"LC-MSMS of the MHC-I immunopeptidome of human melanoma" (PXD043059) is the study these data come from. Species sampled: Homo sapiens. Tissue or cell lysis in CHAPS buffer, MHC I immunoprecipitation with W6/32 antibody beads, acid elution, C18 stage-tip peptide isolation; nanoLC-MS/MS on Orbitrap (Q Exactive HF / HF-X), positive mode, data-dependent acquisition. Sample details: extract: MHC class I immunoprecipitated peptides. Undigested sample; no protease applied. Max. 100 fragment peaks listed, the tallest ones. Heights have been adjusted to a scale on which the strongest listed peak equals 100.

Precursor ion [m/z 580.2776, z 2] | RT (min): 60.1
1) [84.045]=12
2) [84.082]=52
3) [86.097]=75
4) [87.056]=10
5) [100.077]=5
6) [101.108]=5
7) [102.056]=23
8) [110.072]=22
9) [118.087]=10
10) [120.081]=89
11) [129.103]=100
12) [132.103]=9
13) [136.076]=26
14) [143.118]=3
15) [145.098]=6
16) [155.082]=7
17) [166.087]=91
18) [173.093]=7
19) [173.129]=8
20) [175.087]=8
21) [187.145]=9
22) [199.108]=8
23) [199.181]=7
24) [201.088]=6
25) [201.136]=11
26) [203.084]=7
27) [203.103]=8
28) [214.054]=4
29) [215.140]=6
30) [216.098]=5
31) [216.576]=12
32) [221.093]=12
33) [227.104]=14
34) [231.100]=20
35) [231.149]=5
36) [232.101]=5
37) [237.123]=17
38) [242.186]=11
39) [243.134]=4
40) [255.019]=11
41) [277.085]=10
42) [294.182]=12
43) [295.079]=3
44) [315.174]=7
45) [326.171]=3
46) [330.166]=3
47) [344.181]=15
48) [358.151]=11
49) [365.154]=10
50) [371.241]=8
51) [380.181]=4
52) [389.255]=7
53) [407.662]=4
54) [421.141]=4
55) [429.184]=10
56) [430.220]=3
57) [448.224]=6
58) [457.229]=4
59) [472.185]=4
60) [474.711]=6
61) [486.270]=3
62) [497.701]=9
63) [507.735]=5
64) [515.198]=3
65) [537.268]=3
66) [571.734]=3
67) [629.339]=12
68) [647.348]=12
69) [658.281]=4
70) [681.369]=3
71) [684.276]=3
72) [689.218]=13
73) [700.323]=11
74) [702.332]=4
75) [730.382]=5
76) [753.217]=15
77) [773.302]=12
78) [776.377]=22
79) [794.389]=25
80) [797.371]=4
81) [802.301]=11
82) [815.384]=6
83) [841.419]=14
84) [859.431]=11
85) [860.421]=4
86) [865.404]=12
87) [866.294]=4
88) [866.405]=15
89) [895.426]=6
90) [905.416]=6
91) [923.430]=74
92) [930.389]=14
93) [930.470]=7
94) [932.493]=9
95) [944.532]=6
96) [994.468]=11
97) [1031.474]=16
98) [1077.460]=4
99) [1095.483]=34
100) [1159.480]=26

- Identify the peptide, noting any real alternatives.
  KLFNGSM[Oxidation]EAF
ID confidence: 0.99

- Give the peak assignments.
  immonium E-18 84.05 | immonium K-17 84.08 | immonium L/I 86.10 | immonium N 87.06 | a1 101.11 | immonium E 102.06 | immonium F 120.08 | y1 166.09 | y2 237.12 | b2 242.19 | b6-18^2+ 315.17 | b3-18 371.24 | b3 389.26 | int(GSM[Oxidation]E) 421.14 | b4-17 486.27 | b6-18 629.34 | b6 647.35 | b7-18 776.38 | b7 794.39 | b8-64 859.43 | b8-18 905.42 | b8 923.43 | b9-64 930.47 | b9 994.47

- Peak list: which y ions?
  y1 and y2.

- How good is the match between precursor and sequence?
  The error is +2.3 ppm relative to the theoretical m/z of 580.2762.